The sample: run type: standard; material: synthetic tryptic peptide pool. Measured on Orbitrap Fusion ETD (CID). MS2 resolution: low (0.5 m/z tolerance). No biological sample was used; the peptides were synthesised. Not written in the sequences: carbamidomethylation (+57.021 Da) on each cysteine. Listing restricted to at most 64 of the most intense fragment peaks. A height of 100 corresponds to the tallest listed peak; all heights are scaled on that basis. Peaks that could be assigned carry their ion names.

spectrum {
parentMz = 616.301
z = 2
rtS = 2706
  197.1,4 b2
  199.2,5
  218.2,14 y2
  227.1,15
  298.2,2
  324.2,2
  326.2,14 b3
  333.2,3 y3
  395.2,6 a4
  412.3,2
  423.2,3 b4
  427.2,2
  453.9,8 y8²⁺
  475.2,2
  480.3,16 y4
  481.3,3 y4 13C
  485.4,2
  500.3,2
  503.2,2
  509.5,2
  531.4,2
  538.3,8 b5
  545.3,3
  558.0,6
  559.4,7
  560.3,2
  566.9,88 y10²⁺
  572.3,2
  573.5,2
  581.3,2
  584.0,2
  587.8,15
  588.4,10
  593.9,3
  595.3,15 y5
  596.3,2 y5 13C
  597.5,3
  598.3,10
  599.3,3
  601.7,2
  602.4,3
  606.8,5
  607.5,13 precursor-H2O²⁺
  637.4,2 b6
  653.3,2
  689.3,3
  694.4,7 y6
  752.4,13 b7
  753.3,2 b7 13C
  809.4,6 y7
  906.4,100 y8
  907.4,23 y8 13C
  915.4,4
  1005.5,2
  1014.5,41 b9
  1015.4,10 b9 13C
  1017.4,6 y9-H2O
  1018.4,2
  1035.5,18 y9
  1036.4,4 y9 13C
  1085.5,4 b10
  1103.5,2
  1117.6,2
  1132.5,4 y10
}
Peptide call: VPEPDVDFDAK, 99%
Calculated monoisotopic mass: 1230.5768 Da; Explained intensity: 76%; Cleavages seen: 10 of 10; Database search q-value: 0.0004